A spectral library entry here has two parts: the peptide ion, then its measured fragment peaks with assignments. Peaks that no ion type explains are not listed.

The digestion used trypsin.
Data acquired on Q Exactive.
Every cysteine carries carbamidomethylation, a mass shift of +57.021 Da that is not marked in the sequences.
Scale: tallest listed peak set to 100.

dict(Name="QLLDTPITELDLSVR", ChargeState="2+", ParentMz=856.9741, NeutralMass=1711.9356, peaks=[(102.055, 3, "E immonium"), (158.092, 3, "y1-NH3"), (175.119, 23, "y1"), (214.154, 63, "a2"), (217.081, 15, "internal DT"), (224.139, 35, "b2-H2O"), (225.121, 5, "b2-NH3"), (229.117, 15, "internal LD"), (242.150, 28, "b2"), (330.163, 7, "internal LDT"), (337.222, 8, "b3-H2O"), (338.204, 6, "b3-NH3"), (355.231, 16, "b3"), (361.216, 5, "y3"), (407.228, 3, "y7-H2O^2"), (452.248, 21, "b4-H2O"), (474.303, 62, "y4"), (554.283, 5, "b5-NH3"), (589.328, 6, "y5"), (669.342, 8, "internal PITELD"), (702.407, 5, "y6"), (831.448, 14, "y7"), (932.495, 29, "y8"), (1045.575, 7, "y9"), (1142.646, 100, "y10"), (1243.666, 36, "y11"), (1358.699, 36, "y12"), (1471.778, 19, "y13")])
Probability correct: 99%

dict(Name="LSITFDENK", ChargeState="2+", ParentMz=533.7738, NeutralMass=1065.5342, peaks=[(102.055, 27, "E immonium"), (120.080, 56, "F immonium"), (129.102, 97, "y1-H2O"), (130.086, 35, "y1-NH3"), (147.112, 40, "y1"), (173.128, 100, "a2"), (183.112, 14, "b2-H2O"), (187.144, 18, "internal IT-CO"), (197.128, 7, "internal IT-H2O"), (201.123, 60, "b2"), (215.138, 19, "internal IT"), (221.128, 34, "internal TF-CO"), (235.108, 7, "internal FD-CO"), (244.128, 22, "y2-NH3"), (245.076, 27, "internal DE"), (249.123, 18, "internal TF"), (261.155, 57, "y2"), (263.102, 14, "internal FD"), (284.160, 14, "internal SIT-H2O"), (296.196, 8, "b3-H2O"), (302.171, 9, "internal SIT"), (364.150, 40, "internal TFD"), (372.186, 30, "y3-H2O"), (390.197, 23, "y3"), (488.190, 7, "y4-NH3"), (505.221, 34, "y4"), (652.295, 49, "y5"), (753.341, 97, "y6"), (866.419, 25, "y7"), (953.452, 26, "y8")])
Probability correct: 99%

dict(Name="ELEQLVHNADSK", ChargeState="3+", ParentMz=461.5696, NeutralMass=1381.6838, peaks=[(101.071, 10, "Q immonium"), (102.055, 45, "a1"), (110.072, 50, "H immonium"), (129.103, 77, "y1-H2O"), (130.087, 29, "y1-NH3"), (147.113, 43, "y1"), (215.139, 45, "a2"), (216.134, 11, "y2-H2O"), (225.124, 18, "b2-H2O"), (234.145, 96, "y2"), (237.135, 11, "internal VH"), (240.098, 21, "internal EQ-H2O"), (252.109, 17, "internal HN"), (258.109, 16, "internal EQ"), (341.219, 7, "internal QLV"), (353.182, 15, "internal LEQ-H2O"), (354.165, 8, "b3-H2O"), (371.193, 10, "internal LEQ"), (420.209, 7, "y4"), (438.174, 48, "internal HNAD"), (497.259, 9, "y9-H2O^2"), (534.252, 40, "y5"), (653.300, 8, "y6-H2O"), (671.312, 100, "y6"), (770.382, 34, "y7"), (883.463, 14, "y8"), (994.502, 28, "y9-NH3"), (1122.559, 7, "y10-H2O")])
Probability correct: 99%